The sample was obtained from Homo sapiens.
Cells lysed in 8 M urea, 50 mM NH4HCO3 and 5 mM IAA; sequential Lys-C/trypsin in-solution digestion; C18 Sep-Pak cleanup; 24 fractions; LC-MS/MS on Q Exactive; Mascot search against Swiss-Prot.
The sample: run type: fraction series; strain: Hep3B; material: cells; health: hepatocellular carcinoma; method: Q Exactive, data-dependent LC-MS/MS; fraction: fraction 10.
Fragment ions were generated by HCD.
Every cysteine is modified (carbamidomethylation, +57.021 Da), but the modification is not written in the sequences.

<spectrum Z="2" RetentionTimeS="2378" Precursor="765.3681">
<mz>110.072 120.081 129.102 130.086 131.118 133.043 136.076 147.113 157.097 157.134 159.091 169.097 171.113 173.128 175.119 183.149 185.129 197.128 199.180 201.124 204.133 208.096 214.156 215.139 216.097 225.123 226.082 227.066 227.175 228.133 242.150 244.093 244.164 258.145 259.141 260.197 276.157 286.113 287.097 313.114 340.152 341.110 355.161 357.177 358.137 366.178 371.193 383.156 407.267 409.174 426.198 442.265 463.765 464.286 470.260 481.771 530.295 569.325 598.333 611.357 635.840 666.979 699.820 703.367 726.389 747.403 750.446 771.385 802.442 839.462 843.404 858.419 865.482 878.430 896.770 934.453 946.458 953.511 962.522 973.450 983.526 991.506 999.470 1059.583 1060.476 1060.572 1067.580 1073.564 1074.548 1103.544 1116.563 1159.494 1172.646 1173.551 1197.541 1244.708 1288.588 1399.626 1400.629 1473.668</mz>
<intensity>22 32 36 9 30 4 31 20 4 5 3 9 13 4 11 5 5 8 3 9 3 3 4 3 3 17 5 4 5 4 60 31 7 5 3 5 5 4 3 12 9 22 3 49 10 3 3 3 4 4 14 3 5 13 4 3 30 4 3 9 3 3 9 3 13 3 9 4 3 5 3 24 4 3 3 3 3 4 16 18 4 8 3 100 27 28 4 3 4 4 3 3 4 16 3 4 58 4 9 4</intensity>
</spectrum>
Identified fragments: y1 +K = 147.113, y2 +L = 260.197, y3 +F = 407.267, y4 +G = 464.286, y5 +F = 611.357, y6 +C = 771.385, y7 +S = 858.419, y8 +D = 973.450, y9 +S = 1060.476, y10 +L = 1173.551, y11 +D = 1288.588, b2 +IQ = 242.150, b3 +D = 357.177, b4 +L = 470.260, y1-H2O = 129.102, y1-NH3 = 130.086, y12-NH3 = 1399.626, y12-H2O²⁺ = 699.820, b2-NH3 = 225.123, b3-NH3 = 340.152, a2 = 214.156, a4 = 442.265, immonium F = 120.081, immonium C(cam) = 133.043
Proposed sequence: IQDLSDSCFGFLK, very high, 99%
PTMs: only the fixed ones
Formula: C68H104N16O22S
Mass error: -1.0 ppm
Intensity explained: 41%
Backbone bonds with an ion: 11 of 12
Observed mass: 1528.722 Da
Order not shown by the fragments: I1-Q2